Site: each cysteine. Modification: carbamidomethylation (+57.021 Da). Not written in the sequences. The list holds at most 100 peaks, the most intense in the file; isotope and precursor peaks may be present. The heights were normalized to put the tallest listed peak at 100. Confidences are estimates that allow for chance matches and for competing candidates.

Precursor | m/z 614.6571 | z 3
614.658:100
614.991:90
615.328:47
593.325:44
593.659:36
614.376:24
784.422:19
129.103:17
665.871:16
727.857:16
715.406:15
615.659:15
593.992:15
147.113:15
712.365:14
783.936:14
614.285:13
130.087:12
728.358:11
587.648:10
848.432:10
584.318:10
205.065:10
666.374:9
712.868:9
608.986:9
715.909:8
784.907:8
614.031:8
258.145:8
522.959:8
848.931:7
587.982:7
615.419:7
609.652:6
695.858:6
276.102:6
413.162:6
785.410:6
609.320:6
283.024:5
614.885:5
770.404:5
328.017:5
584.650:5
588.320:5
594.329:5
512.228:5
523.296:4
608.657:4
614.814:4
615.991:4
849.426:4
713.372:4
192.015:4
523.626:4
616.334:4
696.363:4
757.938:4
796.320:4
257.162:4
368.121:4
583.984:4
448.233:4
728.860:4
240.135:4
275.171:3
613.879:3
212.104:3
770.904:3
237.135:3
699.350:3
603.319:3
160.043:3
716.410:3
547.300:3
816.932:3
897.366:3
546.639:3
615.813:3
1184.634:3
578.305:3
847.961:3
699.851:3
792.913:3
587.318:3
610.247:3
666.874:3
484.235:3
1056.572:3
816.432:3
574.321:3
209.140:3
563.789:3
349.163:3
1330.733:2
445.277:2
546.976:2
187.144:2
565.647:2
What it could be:
  M[Oxidation]GAHVVLTARSEEGLQK (99%)
Calculated monoisotopic mass: 1840.9465 Da; Precursor error: +1.6 ppm; Taxon: Mus musculus; Precursor neutral mass: 1840.949 Da; Order not shown by the fragments: V6-E12
Ions assigned:
147.113 y1
275.171 y2
445.277 y4
574.321 y5
1330.733 y12
665.871 y12++
715.406 y13++
783.936 y14++
522.959 y14+++
546.639 y15+++
847.961 y16++
565.647 y16+++
205.065 b2
276.102 b3
413.162 b4
512.228 b5
699.350 b13++
727.857 b14++
848.432 b16++
129.103 y1-H2O
130.087 y1-NH3
257.162 y2-H2O
258.145 y2-NH3
212.104 b3-CH4SO
349.163 b4-CH4SO
448.233 b5-CH4SO
547.300 b6-CH4SO
484.235 a5
593.325 p-CH4SO+++
608.657 p-H2O+++
608.986 p-NH3+++
614.658 p+++
523.296 y14+++ 13C
523.626 y14+++ 13C2
546.976 y15+++ 13C
593.659 p-CH4SO+++ 13C
593.992 p-CH4SO+++ 13C2
594.329 p-CH4SO+++ 13C3
609.320 p-NH3+++ 13C
609.652 p-NH3+++ 13C2
614.991 p+++ 13C
615.328 p+++ 13C2
615.659 p+++ 13C3
666.374 y12++ 13C
666.874 y12++ 13C2
699.851 b13++ 13C
715.909 y13++ 13C
716.410 y13++ 13C2
728.358 b14++ 13C
728.860 b14++ 13C2
848.931 b16++ 13C
849.426 b16++ 13C2

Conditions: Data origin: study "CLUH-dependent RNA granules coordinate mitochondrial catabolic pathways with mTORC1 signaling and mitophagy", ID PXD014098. Organism(s): Mus musculus. Recorded for this sample: material: primary hepatocytes; genotype: liver-specific Cluh knockout. Digest: trypsin. Measured on Q Exactive (HCD).